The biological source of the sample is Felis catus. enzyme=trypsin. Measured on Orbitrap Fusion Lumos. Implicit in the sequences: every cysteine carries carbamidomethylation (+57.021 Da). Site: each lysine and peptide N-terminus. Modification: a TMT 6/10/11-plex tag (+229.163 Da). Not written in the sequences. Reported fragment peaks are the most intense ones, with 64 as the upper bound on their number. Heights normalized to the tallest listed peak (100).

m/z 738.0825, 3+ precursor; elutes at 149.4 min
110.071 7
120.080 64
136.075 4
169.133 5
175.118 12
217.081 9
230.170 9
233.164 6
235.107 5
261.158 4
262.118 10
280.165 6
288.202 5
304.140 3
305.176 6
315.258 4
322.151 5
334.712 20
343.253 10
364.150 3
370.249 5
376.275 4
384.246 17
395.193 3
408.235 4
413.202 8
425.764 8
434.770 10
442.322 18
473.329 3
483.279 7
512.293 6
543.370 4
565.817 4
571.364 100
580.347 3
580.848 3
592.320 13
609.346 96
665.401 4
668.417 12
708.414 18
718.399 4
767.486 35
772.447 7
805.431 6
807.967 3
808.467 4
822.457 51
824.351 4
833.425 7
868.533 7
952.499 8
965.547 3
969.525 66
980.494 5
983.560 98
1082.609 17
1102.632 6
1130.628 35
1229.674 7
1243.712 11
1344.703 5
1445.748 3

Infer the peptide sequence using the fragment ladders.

Precursor m/z 738.0825, charge 3+, neutral mass 2211.226 Da.

Reading the y ions from the C-terminus, with water plus a proton (19.018) as the start:
y1 175.118: +156.100 = R
y2 288.202: +113.084 = L/I
y4 512.293: +224.091 = a gap, perhaps H + S
y5 609.346: +97.053 = P
y6 708.414: +99.068 = V
y7 822.457: +114.043 = N
y8 969.525: +147.068 = F
y9 1082.609: +113.084 = L/I
y10 1229.674: +147.065 = F
y11 1344.703: +115.029 = D
y12 1445.748: +101.045 = T
Last y ion to MH+: 766.48 = an unassigned stretch

b ladder (N-terminus first), start = proton (1.007):
b1 343.253: +342.246 = L/I with the terminal +229.16
b2 442.322: +99.069 = V
b3 571.364: +129.042 = E
b4 668.417: +97.053 = P
b5 767.486: +99.069 = V
b6 868.533: +101.047 = T
b7 983.560: +115.027 = D
b8 1130.628: +147.068 = F
b9 1243.712: +113.084 = L/I

Putting the steps together: LVEPVTDFLFNVP[224.091]LR. This is not a full sequence. L is written for L/I.

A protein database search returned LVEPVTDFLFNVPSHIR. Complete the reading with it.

SH accounts for the 224.091 gap (calc. 224.091).
The peptide's calculated mass is 2211.225 Da.

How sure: 99%
Fragment assignments: 110.071 [imm. H], 120.080 [imm. F], 175.118 [y1], 217.081 [int(TD)], 230.170 [tag ion], 233.164 [int(FL-CO)], 261.158 [int(FL)], 262.118 [int(FN)], 288.202 [y2], 304.140 [int(PSH-H2O)], 305.176 [y5++], 315.258 [a1], 322.151 [int(PSH)], 343.253 [b1], 364.150 [int(TDF)], 408.235 [y3-NH3], 413.202 [int(PVTD)], 442.322 [b2], 512.293 [y4], 543.370 [a3], 571.364 [b3], 592.320 [y5-NH3], 609.346 [y5], 668.417 [b4], 708.414 [y6], 767.486 [b5], 805.431 [y7-NH3], 822.457 [y7], 868.533 [b6], 952.499 [y8-NH3], 965.547 [b7-H2O], 969.525 [y8], 983.560 [b7], 1082.609 [y9], 1102.632 [a8], 1130.628 [b8], 1229.674 [y10], 1243.712 [b9], 1344.703 [y11], 1445.748 [y12]